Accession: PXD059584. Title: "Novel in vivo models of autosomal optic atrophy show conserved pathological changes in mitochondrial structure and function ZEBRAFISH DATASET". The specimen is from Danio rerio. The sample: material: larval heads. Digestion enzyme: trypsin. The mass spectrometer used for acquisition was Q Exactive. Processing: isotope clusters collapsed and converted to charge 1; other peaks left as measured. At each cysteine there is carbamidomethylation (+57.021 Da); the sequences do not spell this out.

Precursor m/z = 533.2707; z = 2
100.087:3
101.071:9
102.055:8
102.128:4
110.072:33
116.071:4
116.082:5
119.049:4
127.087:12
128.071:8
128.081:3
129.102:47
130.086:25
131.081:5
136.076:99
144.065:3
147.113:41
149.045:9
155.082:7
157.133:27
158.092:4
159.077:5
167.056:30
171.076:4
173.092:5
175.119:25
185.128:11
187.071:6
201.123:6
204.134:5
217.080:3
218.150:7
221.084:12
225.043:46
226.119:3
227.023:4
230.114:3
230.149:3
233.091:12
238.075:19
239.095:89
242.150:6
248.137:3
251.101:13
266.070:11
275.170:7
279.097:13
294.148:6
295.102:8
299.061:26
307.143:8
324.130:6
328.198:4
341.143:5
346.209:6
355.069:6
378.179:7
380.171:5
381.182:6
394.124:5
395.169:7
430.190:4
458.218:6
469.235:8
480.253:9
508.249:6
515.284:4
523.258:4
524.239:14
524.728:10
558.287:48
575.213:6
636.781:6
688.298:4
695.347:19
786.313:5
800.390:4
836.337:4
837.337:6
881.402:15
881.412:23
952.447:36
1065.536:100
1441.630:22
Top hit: LAGEHPDQAK
P(correct): 0.99
Alternatives: none found
PTMs: none | Formula: C45H72N14O16 | Calculated mass: 1064.5251 Da | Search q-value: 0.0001 | From protein: Spectrin beta chain (sptbn1, A0AB13A3L2) | Neutral mass: 1064.527 Da
Assignments: 101.071 (imm Q); 102.055 (imm E); 110.072 (imm H); 129.102 (y_1-H2O); 130.086 (y_1-NH3); 147.113 (y_1); 157.133 (a_2); 185.128 (b_2); 201.123 (y_2-NH3); 218.150 (y_2); 242.150 (b_3); 294.148 (b_6-H2O(2+)); 324.130 (GEH internal); 328.198 (y_3-H2O); 341.143 (PDQ internal); 346.209 (y_3); 395.169 (AGEH internal); 480.253 (a_5); 508.249 (b_5); 558.287 (y_5); 695.347 (y_6); 881.412 (y_8); 952.447 (y_9); 1065.536 (p)